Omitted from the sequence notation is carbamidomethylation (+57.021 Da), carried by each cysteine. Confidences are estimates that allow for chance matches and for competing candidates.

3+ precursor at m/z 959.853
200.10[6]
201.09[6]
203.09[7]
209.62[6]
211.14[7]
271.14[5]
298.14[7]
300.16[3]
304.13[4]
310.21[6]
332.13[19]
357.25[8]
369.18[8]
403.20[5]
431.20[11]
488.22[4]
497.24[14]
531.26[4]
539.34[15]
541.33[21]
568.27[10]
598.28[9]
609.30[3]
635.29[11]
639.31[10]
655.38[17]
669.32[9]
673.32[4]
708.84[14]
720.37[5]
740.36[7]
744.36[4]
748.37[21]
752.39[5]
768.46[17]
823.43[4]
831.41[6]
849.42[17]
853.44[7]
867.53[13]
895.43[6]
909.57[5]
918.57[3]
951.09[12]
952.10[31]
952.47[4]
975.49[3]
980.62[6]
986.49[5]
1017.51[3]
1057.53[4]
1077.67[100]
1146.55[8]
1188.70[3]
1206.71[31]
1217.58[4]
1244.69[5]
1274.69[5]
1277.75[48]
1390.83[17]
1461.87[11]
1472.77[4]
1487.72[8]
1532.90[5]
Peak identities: internal AQ at 200.10, internal AE at 201.09, b2 at 203.09, internal PL at 211.14, internal AQA at 271.14, internal PAE at 298.14, internal AEV at 300.16, a3 at 304.13, internal PLV at 310.21, b3 at 332.13, y3 at 357.25, internal PAEA at 369.18, a4 at 403.20, b4 at 431.20, b5 at 488.22, internal PAEAQ at 497.24, y10++ at 539.34, y5 at 541.33, internal PAEAQA at 568.27, b6 at 635.29, y6 at 655.38, a7 at 720.37, b7 at 748.37, y7 at 768.46, b8-H2O at 831.41, b8 at 849.42, y8 at 867.53, y9 at 980.62, b10 at 1017.51, y10 at 1077.67, b11 at 1146.55, y11-H2O at 1188.70, y11 at 1206.71, b12 at 1217.58, y12 at 1277.75, y13 at 1390.83, y14 at 1461.87, b15 at 1487.72, y15 at 1532.90
Interpretation: MAEVGFITPAEAQAAIAEPLVINPSPLK
ID confidence: 99%
Mods: none
Chemical formula: C131H213N31O39S
Monoisotopic mass: 2876.5358 Da
Intensity explained: 75%
Bond coverage: 22 of 27
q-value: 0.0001
Protein match: Penicillin-binding protein 1A (ponA, Q55683)
Position in protein: 410-437
Taxon: Synechocystis sp.
Observed mass: 2876.537 Da

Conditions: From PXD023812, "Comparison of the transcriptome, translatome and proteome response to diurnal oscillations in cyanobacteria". The analysed material came from Synechocystis sp. PCC 6803 substr. GT-I. Recorded for this sample: strain: PCC 6803 substrain GT-I; material: cells; medium: BG-11; setting: turbidostat photobioreactor, artificial day-night light regime, 7% CO2. Digestion of the proteins employed trypsin. MS instrument: Q Exactive HF | fragmentation: HCD.